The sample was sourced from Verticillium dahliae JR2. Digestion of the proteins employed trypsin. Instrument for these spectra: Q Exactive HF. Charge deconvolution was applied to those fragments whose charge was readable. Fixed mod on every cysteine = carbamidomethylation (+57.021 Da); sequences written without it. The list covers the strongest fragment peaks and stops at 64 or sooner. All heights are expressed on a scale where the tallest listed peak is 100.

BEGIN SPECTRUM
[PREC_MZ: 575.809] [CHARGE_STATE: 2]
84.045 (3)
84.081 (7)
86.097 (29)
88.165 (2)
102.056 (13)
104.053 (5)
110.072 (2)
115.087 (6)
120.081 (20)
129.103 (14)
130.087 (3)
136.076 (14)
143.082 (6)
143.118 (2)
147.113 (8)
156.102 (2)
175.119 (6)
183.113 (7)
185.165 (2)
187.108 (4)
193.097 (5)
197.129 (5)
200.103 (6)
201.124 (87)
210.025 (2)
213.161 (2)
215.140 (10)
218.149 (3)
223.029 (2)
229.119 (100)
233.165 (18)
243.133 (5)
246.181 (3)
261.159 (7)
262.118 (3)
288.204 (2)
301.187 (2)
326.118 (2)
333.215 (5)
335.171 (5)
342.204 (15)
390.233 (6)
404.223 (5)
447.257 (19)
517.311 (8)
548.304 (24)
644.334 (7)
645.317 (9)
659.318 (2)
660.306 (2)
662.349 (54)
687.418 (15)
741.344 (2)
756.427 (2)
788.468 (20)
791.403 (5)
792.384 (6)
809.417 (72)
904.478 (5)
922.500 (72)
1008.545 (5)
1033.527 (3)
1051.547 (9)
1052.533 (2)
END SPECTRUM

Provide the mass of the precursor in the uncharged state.
1149.603 Da, i.e. (m/z − 1.00728) × 2.

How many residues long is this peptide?
11 residues.

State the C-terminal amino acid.
K (lysine).

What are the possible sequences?
1) VELFNTGGSVK	confident, 99%

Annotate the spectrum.
- imm E-H2O, 84.045
- imm K-NH3, 84.081
- imm L/I, 86.097
- imm E, 102.056
- imm F, 120.081
- y1-H2O, 129.103
- y1-NH3, 130.087
- y1, 147.113
- int(SV), 187.108
- a2, 201.124
- int(EL-CO), 215.140
- b2, 229.119
- int(LF-CO), 233.165
- int(EL), 243.133
- y2, 246.181
- int(LF), 261.159
- int(FN), 262.118
- y3, 333.215
- b3, 342.204
- y4, 390.233
- y5, 447.257
- y6, 548.304
- y7-H2O, 644.334
- y7-NH3, 645.317
- y7, 662.349
- y8-H2O, 791.403
- y8-NH3, 792.384
- y8, 809.417
- y9, 922.500
- y10-H2O, 1033.527
- y10, 1051.547

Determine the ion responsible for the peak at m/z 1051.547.
The m/z 1051.547 peak is y10, meaning the last 10 residues (ELFNTGGSVK), charge 1+.

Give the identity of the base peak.
Identity of m/z 229.119: b2 - the first 2 residues (VE), charge 1+.

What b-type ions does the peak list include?
b2 and b3.

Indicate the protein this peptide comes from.
Cystathionine beta-synthase (BJF96_g3235, A0A444RSI8), residues 48 to 58.